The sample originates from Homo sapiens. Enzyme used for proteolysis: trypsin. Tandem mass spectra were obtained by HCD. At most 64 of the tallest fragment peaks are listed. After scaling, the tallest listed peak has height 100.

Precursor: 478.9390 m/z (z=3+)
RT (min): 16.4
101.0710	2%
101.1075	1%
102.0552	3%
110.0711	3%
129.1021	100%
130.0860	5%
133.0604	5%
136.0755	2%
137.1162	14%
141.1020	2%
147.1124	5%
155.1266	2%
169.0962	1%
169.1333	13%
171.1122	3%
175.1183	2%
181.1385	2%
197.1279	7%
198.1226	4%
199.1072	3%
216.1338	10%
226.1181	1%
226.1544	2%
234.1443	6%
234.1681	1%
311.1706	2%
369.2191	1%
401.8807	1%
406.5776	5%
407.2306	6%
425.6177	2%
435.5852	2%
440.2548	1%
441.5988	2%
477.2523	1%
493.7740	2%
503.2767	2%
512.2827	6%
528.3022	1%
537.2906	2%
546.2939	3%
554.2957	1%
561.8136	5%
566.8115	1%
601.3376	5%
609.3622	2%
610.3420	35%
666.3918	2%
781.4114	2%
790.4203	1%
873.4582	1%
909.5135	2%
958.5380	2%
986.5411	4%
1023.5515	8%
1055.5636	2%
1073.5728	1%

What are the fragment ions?
147.1124 [y1+ +K], 234.1443 [y2+ +S], 666.3918 [y5+ +RYI], 781.4114 [y6+ +D], 909.5135 [y7+ +K], 1023.5515 [y8+ +N], 512.2827 [y8++], 561.8136 [y9++ +V], 610.3420 [y10++ +P], 407.2306 [y10+++], 216.1338 [b2+ +SK], 601.3376 [b10++], 129.1021 [y1-H2O+], 130.0860 [y1-NH3+], 503.2767 [y8-H2O++], 198.1226 [b2-H2O+], 199.1072 [b2-NH3+], 311.1706 [internal-PVN], 554.2957 [internal-PVNKD], 101.1075 [immonium K], 136.0755 [immonium Y]

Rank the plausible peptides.
SKPVNKDRYISK, confident, 99%